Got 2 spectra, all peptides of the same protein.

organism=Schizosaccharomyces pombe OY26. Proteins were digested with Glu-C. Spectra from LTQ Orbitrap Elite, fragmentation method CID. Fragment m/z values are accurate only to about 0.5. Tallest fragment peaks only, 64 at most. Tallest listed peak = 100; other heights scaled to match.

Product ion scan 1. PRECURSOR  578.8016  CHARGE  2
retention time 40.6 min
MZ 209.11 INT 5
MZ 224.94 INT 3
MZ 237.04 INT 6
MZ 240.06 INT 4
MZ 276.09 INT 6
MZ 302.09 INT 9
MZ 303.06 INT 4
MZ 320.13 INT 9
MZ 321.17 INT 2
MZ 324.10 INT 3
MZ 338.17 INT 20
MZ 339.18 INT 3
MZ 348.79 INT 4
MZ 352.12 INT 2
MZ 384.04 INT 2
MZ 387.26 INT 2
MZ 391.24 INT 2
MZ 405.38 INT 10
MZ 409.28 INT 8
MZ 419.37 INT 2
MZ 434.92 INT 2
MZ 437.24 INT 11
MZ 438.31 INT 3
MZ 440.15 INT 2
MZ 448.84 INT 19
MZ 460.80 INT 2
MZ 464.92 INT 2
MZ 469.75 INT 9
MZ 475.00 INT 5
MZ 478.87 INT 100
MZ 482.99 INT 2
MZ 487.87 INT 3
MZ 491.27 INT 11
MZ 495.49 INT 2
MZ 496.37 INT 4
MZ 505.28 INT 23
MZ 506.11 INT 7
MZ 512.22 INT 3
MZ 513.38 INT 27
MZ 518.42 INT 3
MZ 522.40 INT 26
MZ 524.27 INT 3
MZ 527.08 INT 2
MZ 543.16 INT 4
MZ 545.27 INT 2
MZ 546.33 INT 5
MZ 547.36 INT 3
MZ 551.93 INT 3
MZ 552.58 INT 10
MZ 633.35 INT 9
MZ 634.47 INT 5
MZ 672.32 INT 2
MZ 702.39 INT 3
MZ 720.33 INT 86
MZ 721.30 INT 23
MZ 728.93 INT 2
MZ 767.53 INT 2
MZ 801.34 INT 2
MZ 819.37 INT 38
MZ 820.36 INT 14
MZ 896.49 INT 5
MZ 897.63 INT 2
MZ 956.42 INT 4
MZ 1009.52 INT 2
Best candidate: LSHVSSRELE, probability 99%
Annotation: y4 (546.33) | y5 +S (633.35) | y6 +S (720.33) | y7 +V (819.37) | y8 +H (956.42) | y8++ (478.87) | y9++ +S (522.40) | b3 +LSH (338.17) | b4 +V (437.24) | b5 +S (524.27) | b7 +SR (767.53) | b8 +E (896.49) | b8++ (448.84) | b9 +L (1009.52) | b9++ (505.28) | y6-H2O (702.39) | y7-H2O (801.34) | y8-H2O++ (469.75) | y9-H2O++ (513.38) | b3-H2O (320.13) | a4 (409.28) | b4 M+1 (438.31) | y5 M+1 (634.47) | y6 M+1 (721.30) | y7 M+1 (820.36) | b8 M+1 (897.63)

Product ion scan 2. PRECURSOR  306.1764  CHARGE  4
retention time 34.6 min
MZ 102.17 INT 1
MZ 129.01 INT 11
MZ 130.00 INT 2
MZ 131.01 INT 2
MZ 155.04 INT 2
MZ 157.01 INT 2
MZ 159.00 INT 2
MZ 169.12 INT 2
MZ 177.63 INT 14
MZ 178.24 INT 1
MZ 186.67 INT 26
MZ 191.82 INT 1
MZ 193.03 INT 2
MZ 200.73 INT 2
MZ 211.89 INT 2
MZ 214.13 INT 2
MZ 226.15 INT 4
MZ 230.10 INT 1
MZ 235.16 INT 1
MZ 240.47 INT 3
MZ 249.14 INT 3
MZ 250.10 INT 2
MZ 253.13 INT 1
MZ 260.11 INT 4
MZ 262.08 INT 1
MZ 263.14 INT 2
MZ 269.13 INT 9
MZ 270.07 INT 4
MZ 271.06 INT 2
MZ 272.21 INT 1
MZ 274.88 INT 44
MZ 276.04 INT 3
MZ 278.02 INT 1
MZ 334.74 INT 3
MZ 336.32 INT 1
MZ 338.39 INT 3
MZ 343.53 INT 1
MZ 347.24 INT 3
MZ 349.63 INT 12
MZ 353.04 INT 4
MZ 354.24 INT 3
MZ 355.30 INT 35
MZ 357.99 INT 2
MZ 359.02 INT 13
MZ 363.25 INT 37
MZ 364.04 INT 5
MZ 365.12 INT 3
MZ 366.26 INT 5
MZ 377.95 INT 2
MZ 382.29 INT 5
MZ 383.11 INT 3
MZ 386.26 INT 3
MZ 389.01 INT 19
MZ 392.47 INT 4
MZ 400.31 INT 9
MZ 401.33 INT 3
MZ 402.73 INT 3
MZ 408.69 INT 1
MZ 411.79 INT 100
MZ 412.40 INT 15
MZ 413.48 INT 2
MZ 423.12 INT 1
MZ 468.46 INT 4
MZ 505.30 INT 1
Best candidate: GTKLPGYTKKE, probability 99%
Annotation: y5++ (334.74) | y6++ +G (363.25) | y7++ +P (411.79) | y7+++ (274.88) | y8++ +L (468.46) | y9+++ +K (355.30) | y10+++ +T (389.01) | b2 +GT (159.00) | b4 +KL (400.31) | y3-H2O (386.26) | b4-H2O (382.29) | b10+++ or b7++ (359.02) | b4 M+1 (401.33)

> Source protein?
Protein arg11, mitochondrial (arg11, P31318).

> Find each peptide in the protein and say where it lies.
LSHVSSRELE (598-607), GTKLPGYTKKE (608-618).

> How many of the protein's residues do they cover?
21 out of 885 residues (2%).